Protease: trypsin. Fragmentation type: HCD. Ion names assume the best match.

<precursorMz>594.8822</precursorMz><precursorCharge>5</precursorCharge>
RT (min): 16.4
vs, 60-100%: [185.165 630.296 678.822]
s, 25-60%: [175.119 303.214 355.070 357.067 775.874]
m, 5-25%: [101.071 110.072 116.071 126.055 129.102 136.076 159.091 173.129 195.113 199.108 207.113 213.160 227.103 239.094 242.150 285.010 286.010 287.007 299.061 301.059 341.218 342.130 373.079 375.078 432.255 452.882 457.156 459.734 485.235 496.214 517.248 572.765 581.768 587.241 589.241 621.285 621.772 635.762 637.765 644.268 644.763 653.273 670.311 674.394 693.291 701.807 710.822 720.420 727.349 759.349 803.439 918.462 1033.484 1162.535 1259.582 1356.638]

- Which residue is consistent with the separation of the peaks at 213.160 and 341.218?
  Measured gap 128.058 versus residue mass 128.059: a match to glutamine (Q).

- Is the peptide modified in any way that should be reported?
  Yes: carbamidomethylation on C5.

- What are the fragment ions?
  {"y1 +R": 175.119, "y2 +K": 303.214, "y3 +E": 432.255, "y5 +NK": 674.394, "y6 +E": 803.439, "y7 +D": 918.462, "y7²⁺": 459.734, "y8 +D": 1033.484, "y8²⁺": 517.248, "y9 +E": 1162.535, "y9²⁺": 581.768, "y10 +P": 1259.582, "y10²⁺": 630.296, "y11 +P": 1356.638, "y11²⁺": 678.822, "y11³⁺": 452.882, "y12²⁺ +P": 727.349, "y12³⁺": 485.235, "y13²⁺ +P": 775.874, "b2 +VI": 213.160, "b3 +Q": 341.218, "b11²⁺": 710.822, "b12²⁺ +P": 759.349, "y9-H2O²⁺": 572.765, "y10-H2O²⁺": 621.285, "a2": 185.165, "int. PP": 195.113, "int. PE-CO": 199.108, "int. PE": 227.103, "int. IQ": 242.150, "int. PED": 342.130, "int. PEDD": 457.156, "int. HKDD": 496.214, "immonium Q": 101.071, "immonium H": 110.072, "immonium W": 159.091}

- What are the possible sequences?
  VIQWC(cam)THHKDDPPPPEDDENKEKR
How sure: confident
Lower-ranked matches: none in contention

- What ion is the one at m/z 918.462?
  The annotation at m/z 918.462 is y7, which stands for the last 7 residues (DENKEKR), charge 1+.